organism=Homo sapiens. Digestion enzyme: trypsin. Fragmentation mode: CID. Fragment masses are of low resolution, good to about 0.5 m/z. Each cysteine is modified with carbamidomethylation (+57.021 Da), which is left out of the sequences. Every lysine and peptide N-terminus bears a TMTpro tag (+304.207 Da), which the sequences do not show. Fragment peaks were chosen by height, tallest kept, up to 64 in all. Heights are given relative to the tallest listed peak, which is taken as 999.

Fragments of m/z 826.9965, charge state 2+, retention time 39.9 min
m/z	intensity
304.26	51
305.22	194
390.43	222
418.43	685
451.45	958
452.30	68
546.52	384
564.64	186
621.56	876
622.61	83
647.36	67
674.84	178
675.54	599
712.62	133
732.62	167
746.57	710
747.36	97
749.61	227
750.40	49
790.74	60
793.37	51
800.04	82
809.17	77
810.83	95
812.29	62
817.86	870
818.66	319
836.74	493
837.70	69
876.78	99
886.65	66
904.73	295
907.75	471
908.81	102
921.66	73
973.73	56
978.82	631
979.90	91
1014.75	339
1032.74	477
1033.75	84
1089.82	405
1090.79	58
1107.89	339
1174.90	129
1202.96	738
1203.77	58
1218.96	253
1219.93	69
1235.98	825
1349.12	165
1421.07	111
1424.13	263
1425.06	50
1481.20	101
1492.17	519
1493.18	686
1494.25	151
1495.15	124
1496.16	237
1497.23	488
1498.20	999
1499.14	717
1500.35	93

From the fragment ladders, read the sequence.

At charge 2+, a precursor m/z of 826.9965 gives a neutral mass of 1651.978 Da.

The y series is read from the C-terminus and starts from water plus a proton (19.018):
y1 451.45: +432.43 = K(+304.21)
y2 564.64: +113.19 = L/I
y3 621.56: +56.92 = G
y4 749.61: +128.05 = Q
y5 836.74: +87.13 = S
y6 907.75: +71.01 = A
y7 978.82: +71.07 = A
y8 1107.89: +129.07 = E
y9 1235.98: +128.09 = Q
Step from the last y ion to MH+: 417.01 = L/I with the terminal +304.21

Stepping through the b ions from the N-terminus, beginning from a proton (1.007):
b1 418.43: +417.42 = L/I with the terminal +304.21
b2 546.52: +128.09 = Q
b3 675.54: +129.02 = E
b4 746.57: +71.03 = A
b6 904.73: +158.16 = a gap that may be A + S, or G + T (this step gives no order)
b7 1032.74: +128.01 = Q
b8 1089.82: +57.08 = G
b9 1202.96: +113.14 = L/I
MH+ less water exceeds the last b ion by 432.02, corresponding to K(+304.21)

The spectrum is assigned to IQEAASQGLK, calculated mass 1651.975 Da. Caveat: nothing in these steps tells L from I.

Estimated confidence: 0.99
Identified fragments:
y1: 451.45
y3: 621.56
y9: 1235.98
b9: 1202.96
b4: 746.57
b1: 418.43
y7: 978.82
b3: 675.54
y5: 836.74
b7: 1032.74
y6: 907.75
b8: 1089.82
b2: 546.52
b7-H2O: 1014.75
y8: 1107.89
b6: 904.73
y9-NH3: 1218.96
y4: 749.61
a1: 390.43
y2: 564.64
y4-NH3: 732.62
a9: 1174.90
y6 iso1: 908.81
a6: 876.78
y7 iso1: 979.90
b7 iso1: 1033.75
y3 iso1: 622.61
y5 iso1: 837.70
y9-NH3 iso1: 1219.93
y1 iso1: 452.30
b6-H2O: 886.65
b9 iso1: 1203.77